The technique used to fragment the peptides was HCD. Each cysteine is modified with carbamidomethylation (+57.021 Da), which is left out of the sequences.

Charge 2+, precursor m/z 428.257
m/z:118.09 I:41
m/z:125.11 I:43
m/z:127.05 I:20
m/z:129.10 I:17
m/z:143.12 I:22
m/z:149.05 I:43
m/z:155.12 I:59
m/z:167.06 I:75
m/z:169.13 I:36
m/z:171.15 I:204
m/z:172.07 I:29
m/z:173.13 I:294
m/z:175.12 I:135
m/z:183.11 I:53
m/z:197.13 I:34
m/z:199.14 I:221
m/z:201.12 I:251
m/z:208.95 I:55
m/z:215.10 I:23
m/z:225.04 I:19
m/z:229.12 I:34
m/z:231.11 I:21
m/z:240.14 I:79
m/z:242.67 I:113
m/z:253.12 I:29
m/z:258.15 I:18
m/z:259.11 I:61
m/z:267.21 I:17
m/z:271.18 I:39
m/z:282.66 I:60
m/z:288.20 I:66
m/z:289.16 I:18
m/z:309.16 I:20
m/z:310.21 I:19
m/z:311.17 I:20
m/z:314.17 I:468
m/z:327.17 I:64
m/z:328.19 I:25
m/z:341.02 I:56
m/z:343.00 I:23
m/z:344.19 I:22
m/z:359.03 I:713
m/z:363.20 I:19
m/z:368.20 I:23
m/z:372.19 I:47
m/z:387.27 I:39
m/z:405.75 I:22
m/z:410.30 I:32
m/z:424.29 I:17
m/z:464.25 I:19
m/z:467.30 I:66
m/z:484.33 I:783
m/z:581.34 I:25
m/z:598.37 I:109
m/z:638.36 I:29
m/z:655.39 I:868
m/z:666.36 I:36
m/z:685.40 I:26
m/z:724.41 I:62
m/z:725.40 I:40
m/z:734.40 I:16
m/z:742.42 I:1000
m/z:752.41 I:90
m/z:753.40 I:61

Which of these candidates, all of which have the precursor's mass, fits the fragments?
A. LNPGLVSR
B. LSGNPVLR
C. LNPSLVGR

B - LSGNPVLR. Matches (b and y ions) = 2 for A, 11 for B and 2 for C.

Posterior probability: 0.99
Explained peaks:
m/z 169.13: internal PV-CO
m/z 172.07: internal GN
m/z 173.13: a2
m/z 175.12: y1
m/z 183.11: b2-H2O
m/z 197.13: internal PV
m/z 201.12: b2
m/z 240.14: b3-H2O
m/z 242.67: y4++
m/z 258.15: b3
m/z 259.11: internal SGN
m/z 271.18: y2-NH3
m/z 288.20: y2
m/z 310.21: internal PVL
m/z 311.17: internal NPV
m/z 344.19: a4
m/z 363.20: y7-NH3++
m/z 368.20: internal GNPV
m/z 372.19: b4
m/z 387.27: y3
m/z 467.30: y4-NH3
m/z 484.33: y4
m/z 581.34: y5-NH3
m/z 598.37: y5
m/z 638.36: y6-NH3
m/z 655.39: y6
m/z 724.41: y7-H2O
m/z 742.42: y7